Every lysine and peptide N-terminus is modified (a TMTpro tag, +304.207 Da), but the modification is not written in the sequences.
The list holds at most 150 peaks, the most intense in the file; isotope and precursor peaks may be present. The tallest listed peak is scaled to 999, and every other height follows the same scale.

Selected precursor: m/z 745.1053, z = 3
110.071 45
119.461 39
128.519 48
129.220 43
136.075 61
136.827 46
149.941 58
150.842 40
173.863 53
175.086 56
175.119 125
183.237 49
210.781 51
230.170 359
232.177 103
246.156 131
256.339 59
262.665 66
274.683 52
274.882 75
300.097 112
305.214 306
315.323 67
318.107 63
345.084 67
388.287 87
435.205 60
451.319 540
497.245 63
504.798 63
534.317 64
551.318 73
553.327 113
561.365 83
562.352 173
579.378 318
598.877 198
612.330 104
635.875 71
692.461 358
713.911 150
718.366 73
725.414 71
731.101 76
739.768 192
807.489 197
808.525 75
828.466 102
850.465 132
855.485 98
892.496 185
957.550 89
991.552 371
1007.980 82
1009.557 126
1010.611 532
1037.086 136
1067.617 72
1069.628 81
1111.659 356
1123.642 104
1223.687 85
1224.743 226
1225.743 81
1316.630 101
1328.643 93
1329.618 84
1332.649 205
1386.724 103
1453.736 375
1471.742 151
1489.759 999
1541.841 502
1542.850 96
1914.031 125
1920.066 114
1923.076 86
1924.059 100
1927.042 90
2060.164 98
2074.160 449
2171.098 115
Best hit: KSADTLW[+15.9949]DIQK
Reliability: good
Mass error: +0.2 ppm
Intensity explained: 37%
Bonds covered: 7 of 10
Protein: L-lactate dehydrogenase B chain (Ldhb, P16125)
Protein positions: 319-329
Neutral mass: 2232.294 Da
Ions assigned: 451.319 -> y1 | 579.378 -> y2 | 692.461 -> y3 | 807.489 -> y4 | 1009.557 -> y5 | 1223.687 -> y7 | 1010.611 -> b4 | 1111.659 -> b5 | 1224.743 -> b6 | 713.911 -> b7²⁺ | 1541.841 -> b8 | 561.365 -> y2-H2O | 562.352 -> y2-NH3 | 991.552 -> y5-H2O | 305.214 -> intact tag | 1225.743 -> b6 13C | 1542.850 -> b8 13C

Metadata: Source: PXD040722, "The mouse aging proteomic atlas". Species: Mus musculus. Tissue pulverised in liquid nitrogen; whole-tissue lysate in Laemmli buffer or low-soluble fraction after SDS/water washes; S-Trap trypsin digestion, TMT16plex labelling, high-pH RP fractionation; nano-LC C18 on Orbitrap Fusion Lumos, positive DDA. The sample: strain: C57BL/6J; genotype: wild type; mixed in run: ages 6, 15, 24 and 30 months. Proteins were cut into peptides with trypsin. MS instrument: Orbitrap Fusion Lumos.